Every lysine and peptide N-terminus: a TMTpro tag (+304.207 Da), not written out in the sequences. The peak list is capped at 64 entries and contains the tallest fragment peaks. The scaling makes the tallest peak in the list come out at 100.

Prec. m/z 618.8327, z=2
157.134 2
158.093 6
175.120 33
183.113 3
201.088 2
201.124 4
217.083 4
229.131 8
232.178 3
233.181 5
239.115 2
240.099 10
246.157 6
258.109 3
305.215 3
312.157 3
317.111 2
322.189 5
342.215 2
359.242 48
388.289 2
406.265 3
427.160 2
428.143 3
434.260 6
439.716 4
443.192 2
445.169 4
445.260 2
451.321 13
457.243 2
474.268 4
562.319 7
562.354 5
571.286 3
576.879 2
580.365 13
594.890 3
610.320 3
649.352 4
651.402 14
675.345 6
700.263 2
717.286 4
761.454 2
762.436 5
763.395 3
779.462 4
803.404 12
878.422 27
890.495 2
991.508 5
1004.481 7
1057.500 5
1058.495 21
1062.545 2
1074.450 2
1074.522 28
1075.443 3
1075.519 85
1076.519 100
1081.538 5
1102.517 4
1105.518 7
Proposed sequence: EQSNDIAR
Conf.: 99%
Calculated monoisotopic mass: 1235.6431 Da | Precursor error: +6.3 ppm | Matched intensity: 33% | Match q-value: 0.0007 | Protein match: Chromobox protein homolog 5 (Cbx5, Q61686) | Residues whose order the peaks leave open: none
Peak annotations:
175.120  y1+ +R
246.157  y2+ +A
359.242  y3+ +I
474.268  y4+ +D
675.345  y6+ +SN
803.404  y7+ +Q
434.260  b1+ +E
562.319  b2+ +Q
649.352  b3+ +S
763.395  b4+ +N
878.422  b5+ +D
991.508  b6+ +I
1062.545  b7+ +A
158.093  y1-NH3+
229.131  y2-NH3+
342.215  y3-NH3+
457.243  y4-NH3+
571.286  y5-NH3+
406.265  a1+
610.320  parent-NH3++
317.111  internal SND
445.169  internal QSND
305.215  tag ion

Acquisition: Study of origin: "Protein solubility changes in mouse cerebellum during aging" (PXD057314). Origin (species): Mus musculus. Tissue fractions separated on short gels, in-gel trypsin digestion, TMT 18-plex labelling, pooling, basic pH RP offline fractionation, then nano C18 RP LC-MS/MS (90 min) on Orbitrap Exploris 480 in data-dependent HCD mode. Digestion: trypsin. Acquisition: HCD on Orbitrap Exploris 480.